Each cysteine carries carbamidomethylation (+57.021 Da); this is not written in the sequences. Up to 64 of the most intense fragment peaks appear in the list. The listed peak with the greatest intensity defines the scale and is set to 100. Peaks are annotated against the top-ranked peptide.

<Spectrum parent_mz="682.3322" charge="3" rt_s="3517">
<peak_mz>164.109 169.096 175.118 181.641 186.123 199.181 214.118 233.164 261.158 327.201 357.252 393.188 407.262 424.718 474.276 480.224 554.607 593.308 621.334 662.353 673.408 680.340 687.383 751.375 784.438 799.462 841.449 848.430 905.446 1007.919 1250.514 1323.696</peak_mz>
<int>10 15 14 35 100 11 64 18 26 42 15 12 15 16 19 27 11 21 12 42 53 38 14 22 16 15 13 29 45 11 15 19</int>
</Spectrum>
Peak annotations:
- 169.096: int(PA)
- 175.118: y1
- 186.123: a2
- 214.118: b2
- 233.164: int(IF-CO)
- 261.158: int(IF)
- 327.201: b3
- 393.188: y3
- 424.718: y8^2
- 474.276: b4
- 480.224: y4
- 593.308: y5
- 621.334: b5
- 680.340: y6
- 751.375: y7
- 841.449: y9-CH4SO
- 848.430: y8
- 905.446: y9
Likeliest peptide: NVIFFVTDGM[Oxidation]GPASLSM[Oxidation]AR (firm, 99%)
PTMs: oxidation on M10 and oxidation on M17 | Calculated mass: 2043.9758 Da | Precursor mass error: -0.5 ppm | Matched intensity: 65% | Bonds covered: 12 of 18 | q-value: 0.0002 | Precursor neutral mass: 2043.975 Da | Order taken from the database: N1-V2, V6-M10, M17-A18

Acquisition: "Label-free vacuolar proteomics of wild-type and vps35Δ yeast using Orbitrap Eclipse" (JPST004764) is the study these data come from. Organism of origin: Saccharomyces cerevisiae. Conditions of this sample: strain: BY4741; material: isolated vacuoles; genotype: wild type; time: stationary phase. Proteolytic enzyme: trypsin. MS instrument: Orbitrap Eclipse | fragmentation: HCD.